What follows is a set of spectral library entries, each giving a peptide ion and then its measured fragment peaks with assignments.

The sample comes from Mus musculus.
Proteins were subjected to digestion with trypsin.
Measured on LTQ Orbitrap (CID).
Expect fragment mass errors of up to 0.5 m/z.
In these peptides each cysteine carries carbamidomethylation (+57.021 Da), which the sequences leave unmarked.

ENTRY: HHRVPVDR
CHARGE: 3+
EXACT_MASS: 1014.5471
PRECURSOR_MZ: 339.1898
Ion m/z	Height	label
110.0	102	imm H
135.9	28
138.0	24
175.1	51	y1
205.9	22
216.0	73
216.8	21
221.0	27
222.9	52
243.5	75
251.0	37
252.0	43
257.3	29
258.7	41
263.0	25
264.9	32
265.7	107	b4++
272.0	23
273.1	96	y2-NH3
275.2	21	b2
276.2	30
278.8	42
280.2	23
281.9	22
286.6	23
290.3	28	y2
293.0	100	y5++
293.7	67
295.0	59
296.0	27
297.1	22
300.2	33
304.6	28
305.9	312
308.6	26
310.9	46
312.0	26
318.1	28
319.0	35
320.4	53
321.1	288
322.1	29
322.9	30
324.4	51
327.4	160
328.0	48
329.0	30
329.9	126
333.4	87	parent-H2O+++
347.8	24
352.7	30
371.4	236	y6++
377.7	22
421.3	177	b7++
430.6	86
431.4	21
439.9	999	y7++
440.9	180
486.2	80	y4
487.5	23
504.7	23
530.2	31	b4
585.3	25	y5
704.3	51
Reliability: 0.99

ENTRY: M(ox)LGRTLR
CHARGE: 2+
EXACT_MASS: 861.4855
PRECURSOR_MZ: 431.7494
Ion m/z	Height	label
175.1	40	y1
233.1	269	a2
234.1	27
261.0	238	b2
262.1	39
277.1	21
278.2	16
288.2	23	y2
292.7	35
301.6	62	y5++
320.9	11
322.2	14
323.2	15
338.3	17
341.0	153
342.2	286
343.0	893
344.0	205
358.2	11
358.9	26
359.9	58
360.7	167
361.8	34
388.4	23
389.2	122	y3
413.2	18
414.0	23
415.2	13
419.0	12
422.5	46
423.4	52
444.2	11
474.2	266	b4
475.4	46	b4 M+1
538.4	11
559.2	13
584.3	18
585.4	40
602.3	999	y5
603.3	197	y5 M+1
677.4	27
687.7	14
688.3	27	b6
Reliability: 0.98